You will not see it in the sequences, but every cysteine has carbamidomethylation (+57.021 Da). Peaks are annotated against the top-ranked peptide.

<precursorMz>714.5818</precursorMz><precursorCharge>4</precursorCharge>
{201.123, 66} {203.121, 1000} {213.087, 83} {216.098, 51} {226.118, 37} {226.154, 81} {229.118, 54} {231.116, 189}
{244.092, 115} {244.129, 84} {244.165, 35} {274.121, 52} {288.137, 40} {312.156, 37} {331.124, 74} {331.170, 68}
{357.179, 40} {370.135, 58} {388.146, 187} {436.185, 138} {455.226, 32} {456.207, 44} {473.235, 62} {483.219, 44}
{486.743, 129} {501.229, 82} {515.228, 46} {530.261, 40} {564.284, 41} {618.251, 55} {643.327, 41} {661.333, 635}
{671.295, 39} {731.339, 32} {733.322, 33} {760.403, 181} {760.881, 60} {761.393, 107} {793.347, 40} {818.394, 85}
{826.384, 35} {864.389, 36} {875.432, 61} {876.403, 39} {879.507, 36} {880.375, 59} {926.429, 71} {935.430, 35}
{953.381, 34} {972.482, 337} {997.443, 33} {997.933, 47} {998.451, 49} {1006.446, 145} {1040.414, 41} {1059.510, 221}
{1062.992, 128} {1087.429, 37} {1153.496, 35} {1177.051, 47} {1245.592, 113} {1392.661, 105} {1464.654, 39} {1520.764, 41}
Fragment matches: 436.185 y3 +CEK, 564.284 y4 +K, 661.333 y5 +P, 331.170 y5 2+, 760.403 y6 +V, 875.432 y7 +D, 972.482 y8 +P, 486.743 y8 2+, 1059.510 y9 +S, 530.261 y9 2+, 1245.592 y10 +W, 1392.661 y11 +F, 1520.764 y12 +K, 760.881 y12 2+, 818.394 y13 2+ +N[Deamidated], 926.429 y15 2+ +SE, 1006.446 y16 2+ +C, 671.295 y16 3+, 1062.992 y17 2+ +L, 1177.051 y19 2+ +DI, 231.116 b2 +MV, 288.137 b3 +G, 618.251 b6 +SQD, 731.339 b7 +I, 643.327 y5-H2O, 997.443 y16-H2O 2+, 997.933 y16-NH3 2+, 203.121 a2, 201.123 DI-CO internal, 213.087 PD internal, 216.098 SQ internal, 226.154 PK internal, 229.118 DI internal, 244.092 QD internal, 244.129 N[Deamidated]K internal, 274.121 LC internal, 312.156 PDV internal, 331.124 SQD internal, 357.179 QDI internal, 388.146 GSQD internal, 515.228 PKCE internal
Top hit: MVGSQDILCSEN[Deamidated]KFWSPDVPKCEK [98%]
PTMs: deamidation on N12 | Formula: C123H191N31O41S3 | Precursor mass error: +0.2 ppm | Cleavages seen: 18 of 23 | Precursor neutral mass: 2854.298 Da

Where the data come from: Proteins were cut into peptides with trypsin.